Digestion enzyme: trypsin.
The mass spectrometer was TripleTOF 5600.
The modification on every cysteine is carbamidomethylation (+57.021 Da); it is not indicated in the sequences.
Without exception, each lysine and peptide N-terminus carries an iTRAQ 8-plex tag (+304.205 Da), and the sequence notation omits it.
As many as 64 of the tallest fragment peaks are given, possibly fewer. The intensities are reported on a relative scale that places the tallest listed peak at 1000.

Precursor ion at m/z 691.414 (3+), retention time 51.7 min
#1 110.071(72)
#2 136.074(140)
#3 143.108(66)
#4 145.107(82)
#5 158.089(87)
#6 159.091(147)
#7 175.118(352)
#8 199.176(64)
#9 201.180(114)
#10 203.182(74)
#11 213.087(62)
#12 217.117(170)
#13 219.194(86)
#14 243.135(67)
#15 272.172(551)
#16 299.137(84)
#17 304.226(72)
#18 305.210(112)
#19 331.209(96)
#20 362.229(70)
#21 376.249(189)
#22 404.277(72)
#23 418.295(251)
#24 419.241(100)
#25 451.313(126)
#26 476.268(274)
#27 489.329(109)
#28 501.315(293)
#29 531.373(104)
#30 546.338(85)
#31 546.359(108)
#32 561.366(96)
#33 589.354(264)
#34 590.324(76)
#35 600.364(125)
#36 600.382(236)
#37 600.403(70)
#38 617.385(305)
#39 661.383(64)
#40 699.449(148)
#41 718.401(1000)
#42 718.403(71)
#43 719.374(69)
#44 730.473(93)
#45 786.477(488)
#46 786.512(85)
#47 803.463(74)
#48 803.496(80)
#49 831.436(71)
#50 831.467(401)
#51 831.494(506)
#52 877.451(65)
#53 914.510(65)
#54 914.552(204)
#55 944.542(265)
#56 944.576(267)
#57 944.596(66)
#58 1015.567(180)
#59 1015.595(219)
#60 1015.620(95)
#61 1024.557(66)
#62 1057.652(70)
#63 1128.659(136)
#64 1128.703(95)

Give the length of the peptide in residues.
A total of 17 residues.

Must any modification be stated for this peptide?
No, there is none to report.

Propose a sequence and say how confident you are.
GNLELILTQSVVGLGVR
Probability: 99%

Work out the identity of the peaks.
158.089 = y1-NH3 | 175.118 = y1 | 305.210 = intact tag | 331.209 = y3 | 362.229 = b1 | 476.268 = b2 | 501.315 = y5 | 561.366 = a3 | 589.354 = b3 | 600.382 = y6 | 699.449 = y7 | 718.403 = b4 | 786.477 = y8 | 803.496 = a5 | 831.494 = b5 | 914.552 = y9 | 944.576 = b6 | 1015.595 = y10 | 1057.652 = b7 | 1128.659 = y11

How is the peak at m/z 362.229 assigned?
The peak at m/z 362.229 belongs to b1, i.e. the first residue (G), charge 1+.

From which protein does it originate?
Large ribosomal subunit protein bL9m (MRPL9, A0ABI7ZCY4), residues 93 to 109.